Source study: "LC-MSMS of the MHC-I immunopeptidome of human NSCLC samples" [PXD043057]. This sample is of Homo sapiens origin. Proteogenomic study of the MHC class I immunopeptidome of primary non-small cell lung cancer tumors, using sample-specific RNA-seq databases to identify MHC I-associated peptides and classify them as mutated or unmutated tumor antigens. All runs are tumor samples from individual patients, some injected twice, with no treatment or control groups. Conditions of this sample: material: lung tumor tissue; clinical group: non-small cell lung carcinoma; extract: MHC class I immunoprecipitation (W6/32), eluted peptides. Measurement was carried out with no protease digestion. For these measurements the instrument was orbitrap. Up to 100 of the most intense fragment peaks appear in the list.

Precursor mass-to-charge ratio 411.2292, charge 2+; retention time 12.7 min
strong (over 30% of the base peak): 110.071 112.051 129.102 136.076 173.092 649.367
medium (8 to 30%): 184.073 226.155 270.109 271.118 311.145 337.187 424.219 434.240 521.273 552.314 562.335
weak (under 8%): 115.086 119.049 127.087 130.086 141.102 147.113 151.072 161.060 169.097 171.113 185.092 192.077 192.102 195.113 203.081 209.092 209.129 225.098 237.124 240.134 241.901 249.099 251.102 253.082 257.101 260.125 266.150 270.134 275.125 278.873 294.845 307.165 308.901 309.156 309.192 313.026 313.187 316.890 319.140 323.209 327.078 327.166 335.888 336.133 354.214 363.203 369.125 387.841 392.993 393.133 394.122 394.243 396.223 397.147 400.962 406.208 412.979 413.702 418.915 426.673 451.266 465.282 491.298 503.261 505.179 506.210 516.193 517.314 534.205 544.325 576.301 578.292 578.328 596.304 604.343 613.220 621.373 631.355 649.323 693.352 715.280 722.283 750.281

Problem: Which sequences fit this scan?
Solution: KPPPAASPG
Probability correct: 0.99

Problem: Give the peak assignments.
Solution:
* 173.092 = y2
* 209.129 = b2-NH3
* 226.155 = b2
* 240.134 = internal-PAA
* 260.125 = y3
* 266.150 = internal-PPA
* 323.209 = b3
* 327.166 = internal-PAAS
* 337.187 = internal-PPAA
* 363.203 = internal-PPPA
* 424.219 = internal-PPAAS
* 434.240 = internal-PPPAA
* 491.298 = b5
* 521.273 = internal-PPPAAS
* 544.325 = b6-H2O
* 562.335 = b6
* 578.292 = y7-H2O
* 596.304 = y7
* 621.373 = a7
* 631.355 = b7-H2O
* 649.367 = b7
* 693.352 = y8